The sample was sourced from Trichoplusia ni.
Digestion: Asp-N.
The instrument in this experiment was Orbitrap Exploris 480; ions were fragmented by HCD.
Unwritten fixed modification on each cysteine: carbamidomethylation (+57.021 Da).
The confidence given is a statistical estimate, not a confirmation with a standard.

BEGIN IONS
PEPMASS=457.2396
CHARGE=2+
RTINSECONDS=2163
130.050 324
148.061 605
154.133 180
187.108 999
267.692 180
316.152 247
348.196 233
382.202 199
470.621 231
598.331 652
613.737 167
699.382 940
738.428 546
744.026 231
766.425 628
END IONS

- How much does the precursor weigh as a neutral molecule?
  The calculation (m/z − 1.00728) × 2 returns 912.465 Da.

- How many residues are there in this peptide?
  The peptide is 9 residues long.

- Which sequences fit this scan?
  DVLRGGPAE (very strong)

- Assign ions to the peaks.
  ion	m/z
a2	187.108
y7	699.382
b6	598.331
b8	766.425
y1	148.061
a8	738.428
y1-H2O	130.050
y3	316.152
b7²⁺	348.196

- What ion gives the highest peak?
  The ion at m/z 187.108 is a2, corresponding to the first 2 residues (DV), charge 1+, minus CO.

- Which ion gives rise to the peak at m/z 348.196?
  Ion b7²⁺ is the peak at m/z 348.196: the first 7 residues (DVLRGGP), charge 2+.

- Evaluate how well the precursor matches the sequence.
  The calculated m/z equals 457.2405; accordingly, the error equals -2.0 ppm.